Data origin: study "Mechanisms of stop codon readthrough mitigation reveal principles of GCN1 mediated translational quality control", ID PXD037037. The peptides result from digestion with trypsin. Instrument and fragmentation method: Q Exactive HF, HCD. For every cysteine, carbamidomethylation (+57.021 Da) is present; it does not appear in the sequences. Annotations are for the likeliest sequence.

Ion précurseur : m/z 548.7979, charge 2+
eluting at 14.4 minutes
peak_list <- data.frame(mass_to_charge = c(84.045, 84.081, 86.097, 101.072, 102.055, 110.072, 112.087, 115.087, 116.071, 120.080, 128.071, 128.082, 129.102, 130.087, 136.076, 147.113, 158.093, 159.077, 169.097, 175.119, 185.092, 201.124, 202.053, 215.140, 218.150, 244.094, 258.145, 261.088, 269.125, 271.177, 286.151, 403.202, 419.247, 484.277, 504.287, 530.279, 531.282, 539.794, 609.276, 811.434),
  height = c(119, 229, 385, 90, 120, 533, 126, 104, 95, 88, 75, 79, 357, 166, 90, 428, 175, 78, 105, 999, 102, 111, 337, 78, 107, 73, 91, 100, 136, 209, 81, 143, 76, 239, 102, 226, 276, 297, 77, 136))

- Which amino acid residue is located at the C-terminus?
  Arginine, symbol R.

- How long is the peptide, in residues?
  9 residues long.

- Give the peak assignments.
  175.12 y1, 811.43 y7, 484.28 y8(2+), 286.15 b2, 609.28 b5, 158.09 y1-NH3, 269.13 b2-NH3, 403.20 b7-H2O(2+), 102.06 a1, 539.79 precursor-H2O(2+), 201.12 TV internal, 215.14 LT internal, 84.05 imm E-H2O, 86.10 imm L/I, 110.07 imm H, 112.09 imm R-NH3

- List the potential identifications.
  ERGHELTVR
Certainty: 0.99

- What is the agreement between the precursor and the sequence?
  Taking 548.7965 as the calculated m/z, the error equals +2.5 ppm.

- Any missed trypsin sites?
  1 left uncut: after R2.

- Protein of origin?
  Dolichyl-diphosphooligosaccharide--protein glycosyltransferase 48 kDa subunit (ostb-1, P45971, Caenorhabditis elegans), residues 45 to 53.